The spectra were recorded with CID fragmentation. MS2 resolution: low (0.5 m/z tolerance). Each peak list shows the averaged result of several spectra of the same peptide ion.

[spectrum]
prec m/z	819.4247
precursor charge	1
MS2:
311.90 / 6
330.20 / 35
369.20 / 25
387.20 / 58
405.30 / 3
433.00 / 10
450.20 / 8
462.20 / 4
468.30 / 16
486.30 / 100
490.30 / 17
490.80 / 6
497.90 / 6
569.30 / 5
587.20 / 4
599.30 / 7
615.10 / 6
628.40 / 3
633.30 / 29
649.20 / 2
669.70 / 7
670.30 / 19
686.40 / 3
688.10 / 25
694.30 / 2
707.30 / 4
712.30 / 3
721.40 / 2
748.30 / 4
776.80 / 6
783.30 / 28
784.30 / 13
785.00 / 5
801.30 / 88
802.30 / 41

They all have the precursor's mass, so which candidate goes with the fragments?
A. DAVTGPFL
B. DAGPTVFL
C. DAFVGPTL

C. Ion matches (b and y): 4 for A, 2 for B and 8 for C.

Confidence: 0.99
Matched peaks:
- y3, 330.20
- y4, 387.20
- y5, 486.30
- y6, 633.30
- b5, 490.30
- y4-H2O, 369.20
- y5-H2O, 468.30
- b7-H2O, 670.30
- precursor-H2O, 801.30